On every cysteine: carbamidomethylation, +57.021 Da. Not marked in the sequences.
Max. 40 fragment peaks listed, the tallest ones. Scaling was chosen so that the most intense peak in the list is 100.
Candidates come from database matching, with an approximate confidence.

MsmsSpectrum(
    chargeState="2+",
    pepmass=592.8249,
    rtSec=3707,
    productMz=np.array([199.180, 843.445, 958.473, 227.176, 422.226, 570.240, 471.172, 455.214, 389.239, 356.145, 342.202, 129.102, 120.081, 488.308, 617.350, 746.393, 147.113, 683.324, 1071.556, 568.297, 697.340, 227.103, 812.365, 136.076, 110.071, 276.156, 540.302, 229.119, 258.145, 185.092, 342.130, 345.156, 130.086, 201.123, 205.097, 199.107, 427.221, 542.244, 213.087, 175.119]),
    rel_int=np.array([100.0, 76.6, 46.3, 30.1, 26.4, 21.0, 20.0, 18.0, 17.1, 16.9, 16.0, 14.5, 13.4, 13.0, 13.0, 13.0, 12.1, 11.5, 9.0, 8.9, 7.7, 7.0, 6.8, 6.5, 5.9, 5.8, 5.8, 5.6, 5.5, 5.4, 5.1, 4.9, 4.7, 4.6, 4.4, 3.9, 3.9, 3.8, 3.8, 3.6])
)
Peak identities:
ion	m/z
y1 +K	147.113
y2 +E	276.156
y3 +L	389.239
y4 +V	488.308
y5 +E	617.350
y6 +E	746.393
y7 +P	843.445
y7 2+	422.226
y8 +D	958.473
y9 +L	1071.556
b2 +LL	227.176
b3 +D	342.202
b5 +PE	568.297
b6 +E	697.340
y1-H2O	129.102
y1-NH3	130.086
y2-H2O	258.145
a2	199.180
a5	540.302
internal DP-CO	185.092
internal PE-CO	199.107
internal LD-CO	201.123
internal DP	213.087
internal PE	227.103
internal LD	229.119
internal DPE	342.130
internal PEE	356.145
internal LDPE	455.214
internal DPEE	471.172
Putative peptide: LLDPEEVLEK (firm, 99%)
PTMs: none
Theoretical neutral mass: 1183.6336 Da
Intensity explained: 86%
Bond coverage: 9 of 9
Neutral mass: 1183.635 Da

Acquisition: Protease used: trypsin. Which instrument and fragmentation? Orbitrap Exploris 480 and HCD.